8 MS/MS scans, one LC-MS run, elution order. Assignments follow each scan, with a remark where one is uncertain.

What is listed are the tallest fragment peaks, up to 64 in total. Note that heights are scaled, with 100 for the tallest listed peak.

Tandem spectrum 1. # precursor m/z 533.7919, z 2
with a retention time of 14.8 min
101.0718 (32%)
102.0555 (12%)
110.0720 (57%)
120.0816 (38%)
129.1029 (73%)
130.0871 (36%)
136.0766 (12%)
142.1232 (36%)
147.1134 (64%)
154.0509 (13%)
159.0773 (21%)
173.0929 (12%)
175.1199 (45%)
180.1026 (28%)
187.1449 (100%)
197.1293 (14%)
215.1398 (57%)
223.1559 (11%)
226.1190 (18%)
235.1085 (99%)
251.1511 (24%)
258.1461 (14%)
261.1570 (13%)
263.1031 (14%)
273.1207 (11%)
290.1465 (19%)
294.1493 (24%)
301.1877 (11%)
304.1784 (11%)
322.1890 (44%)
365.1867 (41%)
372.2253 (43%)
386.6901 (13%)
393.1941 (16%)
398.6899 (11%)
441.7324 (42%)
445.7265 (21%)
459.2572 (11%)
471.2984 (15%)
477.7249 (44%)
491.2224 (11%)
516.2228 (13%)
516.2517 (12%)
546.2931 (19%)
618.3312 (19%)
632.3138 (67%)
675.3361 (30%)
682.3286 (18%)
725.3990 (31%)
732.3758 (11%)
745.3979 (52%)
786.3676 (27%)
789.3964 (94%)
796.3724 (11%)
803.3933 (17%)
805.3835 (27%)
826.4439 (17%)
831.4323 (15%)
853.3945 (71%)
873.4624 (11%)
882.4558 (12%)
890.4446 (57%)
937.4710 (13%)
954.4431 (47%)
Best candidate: no confident match

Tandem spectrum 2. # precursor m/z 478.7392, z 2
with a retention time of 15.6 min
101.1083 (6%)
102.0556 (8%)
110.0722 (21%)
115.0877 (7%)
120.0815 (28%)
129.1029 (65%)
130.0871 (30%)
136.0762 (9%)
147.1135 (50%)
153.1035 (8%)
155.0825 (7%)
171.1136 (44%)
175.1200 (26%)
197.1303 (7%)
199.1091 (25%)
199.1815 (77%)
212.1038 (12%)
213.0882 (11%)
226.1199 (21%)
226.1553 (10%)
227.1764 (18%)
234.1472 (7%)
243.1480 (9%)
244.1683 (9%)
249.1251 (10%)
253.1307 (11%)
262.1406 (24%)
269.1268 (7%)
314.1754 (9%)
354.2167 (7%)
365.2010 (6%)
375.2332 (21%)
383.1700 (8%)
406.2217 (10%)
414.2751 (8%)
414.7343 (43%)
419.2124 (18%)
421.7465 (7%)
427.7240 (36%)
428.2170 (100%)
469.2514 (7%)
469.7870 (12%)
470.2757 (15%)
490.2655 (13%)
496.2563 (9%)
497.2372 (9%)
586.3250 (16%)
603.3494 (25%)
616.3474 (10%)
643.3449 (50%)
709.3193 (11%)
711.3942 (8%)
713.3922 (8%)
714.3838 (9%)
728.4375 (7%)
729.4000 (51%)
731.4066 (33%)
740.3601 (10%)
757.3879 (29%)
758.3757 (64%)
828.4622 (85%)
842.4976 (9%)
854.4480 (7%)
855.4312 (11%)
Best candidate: TPN[Deamidated]GPNIDK
Match confidence: 0.99
Alternative assignments: none found
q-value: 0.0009
Peak assignments: 147.11 y1, 262.14 y2, 375.23 y3, 586.33 y5, 643.34 y6, 758.38 y7, 855.43 y8, 428.22 y8++, 199.11 b2, 129.10 y1-H2O, 130.09 y1-NH3, 740.36 y7-H2O, 419.21 y8-H2O++, 171.11 a2, 269.13 int. GPN, 101.11 imm K

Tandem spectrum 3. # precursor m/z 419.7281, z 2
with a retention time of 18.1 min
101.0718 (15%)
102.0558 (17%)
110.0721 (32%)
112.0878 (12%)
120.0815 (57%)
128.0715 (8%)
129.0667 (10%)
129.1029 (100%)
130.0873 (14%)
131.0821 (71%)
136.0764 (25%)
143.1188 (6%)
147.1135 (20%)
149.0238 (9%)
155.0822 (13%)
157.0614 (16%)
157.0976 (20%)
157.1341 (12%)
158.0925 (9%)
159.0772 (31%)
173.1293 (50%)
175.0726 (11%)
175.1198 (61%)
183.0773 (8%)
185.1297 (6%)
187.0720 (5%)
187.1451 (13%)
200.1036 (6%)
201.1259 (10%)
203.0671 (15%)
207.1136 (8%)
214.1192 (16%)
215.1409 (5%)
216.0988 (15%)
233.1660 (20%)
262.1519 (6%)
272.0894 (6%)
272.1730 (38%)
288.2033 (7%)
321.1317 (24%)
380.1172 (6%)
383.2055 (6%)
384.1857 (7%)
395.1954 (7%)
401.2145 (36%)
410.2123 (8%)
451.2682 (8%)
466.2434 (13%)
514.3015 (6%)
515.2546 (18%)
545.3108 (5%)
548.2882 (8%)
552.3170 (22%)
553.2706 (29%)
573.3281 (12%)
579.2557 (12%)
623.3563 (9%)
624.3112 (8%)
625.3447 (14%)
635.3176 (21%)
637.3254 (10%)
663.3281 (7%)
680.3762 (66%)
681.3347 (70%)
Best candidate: SAGATYIR
Match confidence: 0.99
Alternative assignments: none found
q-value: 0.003
Peak assignments: 175.12 y1, 288.20 y2, 451.27 y3, 552.32 y4, 623.36 y5, 680.38 y6, 159.08 b2, 216.10 b3, 158.09 y1-NH3, 131.08 a2, 200.10 int. AGA, 112.09 imm R-NH3, 136.08 imm Y

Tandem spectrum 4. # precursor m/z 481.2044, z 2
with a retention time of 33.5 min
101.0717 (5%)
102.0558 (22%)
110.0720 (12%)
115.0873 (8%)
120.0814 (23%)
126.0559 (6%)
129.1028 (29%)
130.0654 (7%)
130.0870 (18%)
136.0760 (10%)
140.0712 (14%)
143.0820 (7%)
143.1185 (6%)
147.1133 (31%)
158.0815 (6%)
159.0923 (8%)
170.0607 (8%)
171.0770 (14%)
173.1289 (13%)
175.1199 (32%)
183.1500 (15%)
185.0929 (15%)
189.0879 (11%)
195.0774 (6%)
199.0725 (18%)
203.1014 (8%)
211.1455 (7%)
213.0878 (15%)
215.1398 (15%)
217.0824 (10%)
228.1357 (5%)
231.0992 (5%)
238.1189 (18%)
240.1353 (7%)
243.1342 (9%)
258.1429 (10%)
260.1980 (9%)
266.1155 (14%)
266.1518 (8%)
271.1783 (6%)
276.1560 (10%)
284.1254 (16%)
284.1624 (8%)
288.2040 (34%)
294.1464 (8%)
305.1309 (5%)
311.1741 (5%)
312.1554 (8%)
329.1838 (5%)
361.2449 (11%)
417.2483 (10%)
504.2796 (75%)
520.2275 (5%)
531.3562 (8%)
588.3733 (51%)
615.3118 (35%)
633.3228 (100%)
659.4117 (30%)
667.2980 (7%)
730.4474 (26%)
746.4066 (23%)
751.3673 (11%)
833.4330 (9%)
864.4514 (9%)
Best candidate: M[Oxidation]FFEDEK
Match confidence: 0.75
Alternative assignments: other [0.25]
Peak assignments: 147.11 y1, 276.16 y2, 520.23 y4, 667.30 y5, 129.10 y1-H2O, 130.09 y1-NH3, 258.14 y2-H2O, 102.06 imm E, 120.08 imm F

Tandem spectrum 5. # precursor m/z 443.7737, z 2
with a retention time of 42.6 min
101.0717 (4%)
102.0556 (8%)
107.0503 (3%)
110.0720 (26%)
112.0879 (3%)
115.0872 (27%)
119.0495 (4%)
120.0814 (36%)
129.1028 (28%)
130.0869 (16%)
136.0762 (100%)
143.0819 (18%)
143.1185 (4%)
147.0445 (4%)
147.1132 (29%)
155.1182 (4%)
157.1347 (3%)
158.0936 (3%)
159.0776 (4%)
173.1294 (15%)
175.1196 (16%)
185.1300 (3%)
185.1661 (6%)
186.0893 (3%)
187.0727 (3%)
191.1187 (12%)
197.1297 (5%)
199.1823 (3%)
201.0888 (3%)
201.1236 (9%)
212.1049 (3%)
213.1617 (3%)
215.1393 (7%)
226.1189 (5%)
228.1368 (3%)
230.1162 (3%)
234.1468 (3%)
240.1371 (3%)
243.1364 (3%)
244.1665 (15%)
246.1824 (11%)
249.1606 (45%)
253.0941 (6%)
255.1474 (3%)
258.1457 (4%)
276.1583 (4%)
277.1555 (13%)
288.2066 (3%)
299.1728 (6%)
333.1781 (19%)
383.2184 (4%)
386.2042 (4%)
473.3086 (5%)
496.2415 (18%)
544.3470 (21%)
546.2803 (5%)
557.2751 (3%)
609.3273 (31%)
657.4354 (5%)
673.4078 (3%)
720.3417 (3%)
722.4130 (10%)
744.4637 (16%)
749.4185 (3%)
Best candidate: AASIANIVK
Match confidence: 0.99
Alternative assignments: none found
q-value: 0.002
Peak assignments: 147.11 y1, 246.18 y2, 473.31 y4, 544.35 y5, 657.44 y6, 744.46 y7, 143.08 b2, 230.12 b3, 129.10 y1-H2O, 130.09 y1-NH3, 212.10 b3-H2O, 115.09 a2, 299.17 int. IAN, 386.20 int. SIAN

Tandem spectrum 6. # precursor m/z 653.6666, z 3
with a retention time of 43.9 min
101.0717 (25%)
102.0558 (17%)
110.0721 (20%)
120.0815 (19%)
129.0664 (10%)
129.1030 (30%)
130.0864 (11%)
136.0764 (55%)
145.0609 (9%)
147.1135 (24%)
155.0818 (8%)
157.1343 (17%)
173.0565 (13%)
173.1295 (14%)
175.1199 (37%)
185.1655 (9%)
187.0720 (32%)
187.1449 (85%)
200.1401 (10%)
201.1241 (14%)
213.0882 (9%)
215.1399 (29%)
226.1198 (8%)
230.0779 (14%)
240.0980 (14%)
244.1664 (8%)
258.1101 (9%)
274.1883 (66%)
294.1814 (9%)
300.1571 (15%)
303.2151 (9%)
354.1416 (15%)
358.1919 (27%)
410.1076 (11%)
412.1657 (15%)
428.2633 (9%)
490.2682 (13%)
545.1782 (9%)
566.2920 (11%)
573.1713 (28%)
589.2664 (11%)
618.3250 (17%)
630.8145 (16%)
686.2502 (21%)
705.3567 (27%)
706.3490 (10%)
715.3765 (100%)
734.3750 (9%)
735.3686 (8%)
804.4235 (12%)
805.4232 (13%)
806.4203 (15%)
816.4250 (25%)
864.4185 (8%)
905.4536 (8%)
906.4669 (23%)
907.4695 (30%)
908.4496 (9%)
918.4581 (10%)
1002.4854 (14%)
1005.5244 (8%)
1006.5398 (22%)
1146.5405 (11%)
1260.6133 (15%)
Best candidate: TIEQNIN[Deamidated]NLNVSEADRK
Match confidence: 0.55
Alternative assignments: TIEQNINN[Deamidated]LNVSEADRK [0.40]
The doubt is over which residue is modified.
Peak assignments (top candidate): 147.11 y1, 303.22 y2, 618.33 y5, 705.36 y6, 804.42 y7, 1260.61 y11, 630.81 y11++, 215.14 b2, 129.10 y1-H2O, 130.09 y1-NH3, 735.37 y13-H2O++, 864.42 y15-NH3++, 187.14 a2, 101.07 imm Q, 102.06 imm E

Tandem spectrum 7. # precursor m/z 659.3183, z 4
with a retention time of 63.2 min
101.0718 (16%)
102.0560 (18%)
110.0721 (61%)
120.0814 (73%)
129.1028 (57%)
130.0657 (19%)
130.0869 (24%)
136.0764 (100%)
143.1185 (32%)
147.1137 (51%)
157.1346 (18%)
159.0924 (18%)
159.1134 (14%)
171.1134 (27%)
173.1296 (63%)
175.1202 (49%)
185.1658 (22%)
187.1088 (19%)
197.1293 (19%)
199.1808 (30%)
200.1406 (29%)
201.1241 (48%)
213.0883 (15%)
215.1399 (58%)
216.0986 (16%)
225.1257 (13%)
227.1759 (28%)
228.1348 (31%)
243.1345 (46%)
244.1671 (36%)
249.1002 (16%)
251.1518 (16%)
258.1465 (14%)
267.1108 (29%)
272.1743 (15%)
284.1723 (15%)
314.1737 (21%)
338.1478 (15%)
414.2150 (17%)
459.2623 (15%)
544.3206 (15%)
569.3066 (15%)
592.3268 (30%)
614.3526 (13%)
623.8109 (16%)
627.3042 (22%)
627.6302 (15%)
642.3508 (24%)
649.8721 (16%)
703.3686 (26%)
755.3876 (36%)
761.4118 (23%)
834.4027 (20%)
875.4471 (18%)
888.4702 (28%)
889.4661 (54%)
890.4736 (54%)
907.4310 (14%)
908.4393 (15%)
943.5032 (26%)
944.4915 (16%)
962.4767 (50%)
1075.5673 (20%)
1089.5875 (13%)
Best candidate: NLGHGLYPDM[Oxidation]DPEHVGAFVDAVHK
Match confidence: 0.90
Alternative assignments: none found
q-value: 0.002
Peak assignments: 147.11 y1, 284.17 y2, 569.31 y5, 943.50 y9, 703.37 y13++, 834.40 y15++, 627.30 y17+++, 228.13 b2, 592.33 b6, 755.39 b7, 129.10 y1-H2O, 130.09 y1-NH3, 200.14 a2, 102.06 imm E, 110.07 imm H, 120.08 imm F, 136.08 imm Y

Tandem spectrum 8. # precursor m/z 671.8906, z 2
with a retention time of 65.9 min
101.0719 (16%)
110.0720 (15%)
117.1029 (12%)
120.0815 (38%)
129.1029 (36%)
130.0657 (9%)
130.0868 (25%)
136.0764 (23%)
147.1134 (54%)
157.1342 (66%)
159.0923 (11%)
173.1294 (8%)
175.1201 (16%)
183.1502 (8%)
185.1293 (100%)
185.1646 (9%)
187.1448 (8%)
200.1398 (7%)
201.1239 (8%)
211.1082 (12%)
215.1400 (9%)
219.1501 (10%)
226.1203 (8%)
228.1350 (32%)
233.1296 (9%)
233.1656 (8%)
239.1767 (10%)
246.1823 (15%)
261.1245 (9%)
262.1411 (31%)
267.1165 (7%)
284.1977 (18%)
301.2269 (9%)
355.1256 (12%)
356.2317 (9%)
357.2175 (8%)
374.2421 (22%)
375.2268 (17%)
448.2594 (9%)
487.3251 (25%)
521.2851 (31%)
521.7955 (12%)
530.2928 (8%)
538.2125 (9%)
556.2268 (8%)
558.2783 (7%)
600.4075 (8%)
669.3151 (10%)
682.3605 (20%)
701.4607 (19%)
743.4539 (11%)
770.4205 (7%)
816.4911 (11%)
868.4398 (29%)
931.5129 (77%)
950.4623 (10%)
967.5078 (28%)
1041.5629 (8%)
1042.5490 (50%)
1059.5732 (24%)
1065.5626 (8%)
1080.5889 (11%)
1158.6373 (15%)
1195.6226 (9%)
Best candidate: ALVQN[Deamidated]DTLLQVK
Match confidence: 0.99
Alternative assignments: none found
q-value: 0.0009
Peak assignments: 147.11 y1, 246.18 y2, 374.24 y3, 487.33 y4, 600.41 y5, 701.46 y6, 816.49 y7, 931.51 y8, 1059.57 y9, 530.29 y9++, 1158.64 y10, 185.13 b2, 284.20 b3, 129.10 y1-H2O, 130.09 y1-NH3, 356.23 y3-H2O, 357.22 y3-NH3, 1041.56 y9-H2O, 1042.55 y9-NH3, 521.29 y9-H2O++, 157.13 a2, 187.14 int. TL-CO, 200.14 int. VQ-CO, 215.14 int. TL, 228.14 int. VQ, 101.07 imm Q

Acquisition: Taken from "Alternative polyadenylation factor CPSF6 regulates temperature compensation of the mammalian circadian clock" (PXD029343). The sample derives from Homo sapiens. Experimental condition: strain: U-2 OS; material: cells. The enzyme used for digestion was trypsin. Spectra from Q Exactive HF, fragmentation method HCD.